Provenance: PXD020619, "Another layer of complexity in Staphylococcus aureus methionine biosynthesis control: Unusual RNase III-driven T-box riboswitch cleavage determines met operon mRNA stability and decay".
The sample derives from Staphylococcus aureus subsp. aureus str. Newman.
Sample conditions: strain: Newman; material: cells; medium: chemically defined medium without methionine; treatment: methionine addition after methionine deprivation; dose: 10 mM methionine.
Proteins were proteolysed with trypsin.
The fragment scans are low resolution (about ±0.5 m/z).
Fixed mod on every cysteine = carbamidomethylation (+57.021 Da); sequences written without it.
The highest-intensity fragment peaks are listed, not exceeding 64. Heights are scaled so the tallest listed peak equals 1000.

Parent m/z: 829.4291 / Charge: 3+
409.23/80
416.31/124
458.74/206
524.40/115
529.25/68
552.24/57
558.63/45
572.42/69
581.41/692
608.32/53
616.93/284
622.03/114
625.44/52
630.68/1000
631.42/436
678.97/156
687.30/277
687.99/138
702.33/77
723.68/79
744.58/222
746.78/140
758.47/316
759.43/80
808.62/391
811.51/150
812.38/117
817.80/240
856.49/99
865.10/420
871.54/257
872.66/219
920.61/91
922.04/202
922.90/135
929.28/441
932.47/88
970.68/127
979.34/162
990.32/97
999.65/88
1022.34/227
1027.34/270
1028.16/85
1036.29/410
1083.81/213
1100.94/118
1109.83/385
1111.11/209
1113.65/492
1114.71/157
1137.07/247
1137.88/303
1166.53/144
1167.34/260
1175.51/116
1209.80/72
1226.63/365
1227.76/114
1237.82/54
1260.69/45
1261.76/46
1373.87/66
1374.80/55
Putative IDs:
* HQIEGHDVMNVINQLQTLFNK(+8.01) | 99%
Modifications: a heavy SILAC label on K21; Formula: C102[13C]6H172N30[15N]2O33S; Calculated monoisotopic mass: 2485.2627 Da; Precursor mass error: +1.1 ppm; Matched intensity: 61%; Bonds covered: 16 of 20; Source protein: Bacilliredoxin SAV1514 (SAV1514, Q99TX9); Residues: 120-140; Taxon: Staphylococcus aureus
Annotated peaks: b7 2+ = 409.23, y3 = 416.31, b8 2+ or b12 3+ = 458.74, b9 2+ = 524.40, y4 = 529.25, b10-H2O 2+ = 572.42, b10 2+ = 581.41, b11-H2O 2+ = 622.03, b11 2+ or y5 = 630.68, b12 2+ = 687.30, b6 = 702.33, b13 2+ = 744.58, y6 = 758.47, y6 13C = 759.43, b14 2+ = 808.62, b15 2+ = 865.10, y7 = 871.54, b16 2+ = 929.28, b17-H2O 2+ = 970.68, y17 2+ = 990.32, y8 = 999.65, b18 2+ = 1036.29, b19 2+ = 1109.83, y19 2+ = 1111.11, y9 = 1113.65, y9 13C = 1114.71, y20 2+ = 1175.51, y10-NH3 = 1209.80, y10 = 1226.63, y10 13C = 1227.76, b11 = 1260.69, b12 = 1373.87, b12 13C = 1374.80